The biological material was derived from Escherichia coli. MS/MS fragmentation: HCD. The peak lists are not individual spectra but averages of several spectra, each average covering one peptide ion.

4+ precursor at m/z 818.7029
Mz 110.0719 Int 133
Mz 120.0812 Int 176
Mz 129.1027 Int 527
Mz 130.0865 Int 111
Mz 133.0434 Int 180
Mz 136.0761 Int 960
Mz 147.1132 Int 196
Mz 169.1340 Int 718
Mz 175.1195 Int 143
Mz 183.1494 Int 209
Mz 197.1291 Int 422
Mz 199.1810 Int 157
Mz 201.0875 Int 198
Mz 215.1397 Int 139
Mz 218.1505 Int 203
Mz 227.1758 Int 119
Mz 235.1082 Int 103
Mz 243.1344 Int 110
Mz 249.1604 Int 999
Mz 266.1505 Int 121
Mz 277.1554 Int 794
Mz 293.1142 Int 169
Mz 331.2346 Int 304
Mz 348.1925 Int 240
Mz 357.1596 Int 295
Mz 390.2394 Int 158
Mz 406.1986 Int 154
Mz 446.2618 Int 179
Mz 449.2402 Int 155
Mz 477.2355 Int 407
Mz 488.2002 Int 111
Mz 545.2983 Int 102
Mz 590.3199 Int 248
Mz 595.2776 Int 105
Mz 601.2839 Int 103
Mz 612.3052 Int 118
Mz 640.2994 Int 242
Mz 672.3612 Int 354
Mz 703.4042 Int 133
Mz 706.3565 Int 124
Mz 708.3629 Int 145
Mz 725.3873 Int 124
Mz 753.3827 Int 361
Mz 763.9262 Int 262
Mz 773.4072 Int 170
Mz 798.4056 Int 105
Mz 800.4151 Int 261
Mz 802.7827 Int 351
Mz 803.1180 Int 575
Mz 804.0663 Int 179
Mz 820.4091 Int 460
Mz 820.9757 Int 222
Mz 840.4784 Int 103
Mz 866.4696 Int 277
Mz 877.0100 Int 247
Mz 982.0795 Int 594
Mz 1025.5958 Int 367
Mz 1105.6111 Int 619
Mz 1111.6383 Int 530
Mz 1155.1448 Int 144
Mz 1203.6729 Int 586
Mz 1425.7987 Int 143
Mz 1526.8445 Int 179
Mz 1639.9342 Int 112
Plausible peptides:
* LYAEYLLPVC(cam)SPLLLTGEKPLKTPEDLAK: 99%
Matched intensity: 82%
Backbone bonds with an ion: 21 of 28
Species: Escherichia coli
Peak annotations: 129.1027 is y1-H2O; 130.0865 is y1-NH3; 133.0434 is Imm-C(cam); 136.0761 is Imm-Y; 147.1132 is y1; 169.1340 is int PV-CO; 197.1291 is int PV; 199.1810 is int LL-CO; 201.0875 is int AE; 215.1397 is int LT; 218.1505 is y2; 227.1758 is int LL; 235.1082 is int YA; 249.1604 is a2; 277.1554 is b2; 293.1142 is int EY; 331.2346 is y3; 348.1925 is b3; 357.1596 is int PVC(cam); 390.2394 is int YLL; 406.1986 is int EYL; 446.2618 is y4; 449.2402 is a4; 477.2355 is b4; 612.3052 is a5; 640.2994 is b5; 672.3612 is y6; 725.3873 is a6; 753.3827 is b6; 763.9262 is y14 2+; 773.4072 is y7; 802.7827 is y22 3+; 803.1180 is y22 3+ M+1; 840.4784 is y23 3+; 866.4696 is b7; 877.0100 is y16 2+; 982.0795 is y18 2+; 1025.5958 is y19 2+; 1105.6111 is y20 2+; 1111.6383 is y10; 1155.1448 is y21 2+; 1203.6729 is y22 2+; 1425.7987 is y13; 1526.8445 is y14; 1639.9342 is y15